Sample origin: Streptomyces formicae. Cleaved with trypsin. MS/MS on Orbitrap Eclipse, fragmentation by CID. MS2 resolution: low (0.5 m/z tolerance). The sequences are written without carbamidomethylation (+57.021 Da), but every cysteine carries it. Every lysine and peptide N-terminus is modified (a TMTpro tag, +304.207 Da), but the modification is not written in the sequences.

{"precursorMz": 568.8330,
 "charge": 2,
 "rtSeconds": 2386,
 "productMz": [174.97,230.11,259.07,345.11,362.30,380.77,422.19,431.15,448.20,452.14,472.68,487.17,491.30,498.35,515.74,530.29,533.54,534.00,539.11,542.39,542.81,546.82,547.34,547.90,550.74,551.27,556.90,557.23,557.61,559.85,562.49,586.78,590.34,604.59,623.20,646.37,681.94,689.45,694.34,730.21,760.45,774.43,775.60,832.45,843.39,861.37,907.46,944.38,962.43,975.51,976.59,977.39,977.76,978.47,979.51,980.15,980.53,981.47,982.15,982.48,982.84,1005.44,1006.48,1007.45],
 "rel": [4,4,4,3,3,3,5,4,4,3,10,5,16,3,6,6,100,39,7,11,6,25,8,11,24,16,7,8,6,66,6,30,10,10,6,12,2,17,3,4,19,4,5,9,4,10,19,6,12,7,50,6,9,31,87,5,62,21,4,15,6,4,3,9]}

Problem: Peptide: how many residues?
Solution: Residues: 8.

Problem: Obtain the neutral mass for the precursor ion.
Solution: Subtract 1.00728 from the m/z and multiply the result by 2: 1135.651 Da.

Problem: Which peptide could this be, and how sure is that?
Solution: {"GEVVATTR": 0.99}

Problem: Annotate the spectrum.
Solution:
174.97,y1
448.20,y4
547.34,y5
646.37,y6
362.30,b1
491.30,b2
590.34,b3
689.45,b4
760.45,b5
861.37,b6
962.43,b7
259.07,y2-NH3
530.29,y5-NH3
843.39,b6-H2O
562.49,a3
559.85,precursor-H2O^2

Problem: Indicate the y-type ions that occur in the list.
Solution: y1, y4, y5 and y6.

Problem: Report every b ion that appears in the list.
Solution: b1, b2, b3, b4, b5, b6 and b7.